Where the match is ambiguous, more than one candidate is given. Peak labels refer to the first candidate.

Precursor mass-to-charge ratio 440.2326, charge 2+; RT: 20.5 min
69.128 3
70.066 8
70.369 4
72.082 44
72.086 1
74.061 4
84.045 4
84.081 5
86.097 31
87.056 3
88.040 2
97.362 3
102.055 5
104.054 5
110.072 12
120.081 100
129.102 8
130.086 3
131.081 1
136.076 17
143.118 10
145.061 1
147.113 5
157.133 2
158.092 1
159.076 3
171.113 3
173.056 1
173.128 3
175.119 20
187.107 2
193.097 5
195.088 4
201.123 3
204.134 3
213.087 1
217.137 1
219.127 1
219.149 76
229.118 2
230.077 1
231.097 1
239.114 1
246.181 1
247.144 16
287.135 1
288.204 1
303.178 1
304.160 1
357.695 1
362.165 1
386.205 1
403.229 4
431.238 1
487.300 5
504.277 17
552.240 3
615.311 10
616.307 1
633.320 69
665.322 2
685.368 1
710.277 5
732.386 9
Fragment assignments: 175.119 -> y1 +R | 304.160 -> y2 +E | 403.229 -> y3 +V | 504.277 -> y4 +T | 633.320 -> y5 +E | 732.386 -> y6 +V | 247.144 -> b2 +FV | 158.092 -> y1-NH3 | 287.135 -> y2-NH3 | 386.205 -> y3-NH3 | 615.311 -> y5-H2O | 357.695 -> y6-H2O++ | 219.149 -> a2 | 173.128 -> internal TV-CO | 201.123 -> internal TV | 213.087 -> internal ET-H2O | 229.118 -> internal VE | 231.097 -> internal ET | 72.082 -> immonium V | 74.061 -> immonium T | 84.045 -> immonium E-H2O | 102.055 -> immonium E | 120.081 -> immonium F
Top candidate: FVETVER (prob. 99%)
PTMs: none
Chemical formula: C39H62N10O13
Precursor error: +1.0 ppm
Bonds covered: 6 of 6
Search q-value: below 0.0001
Protein match: Phosphotransferase system, phosphocarrier protein HPr (Pden_2848, A1B5Y8)
Location: 29-35

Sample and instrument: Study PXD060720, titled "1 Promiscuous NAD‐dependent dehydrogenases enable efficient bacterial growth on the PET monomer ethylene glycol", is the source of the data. The sample was prepared from Paracoccus denitrificans SD1. Recorded for this sample: material: cells. Peptides were generated by digestion with trypsin. Spectra from Orbitrap Exploris 480, fragmentation method HCD.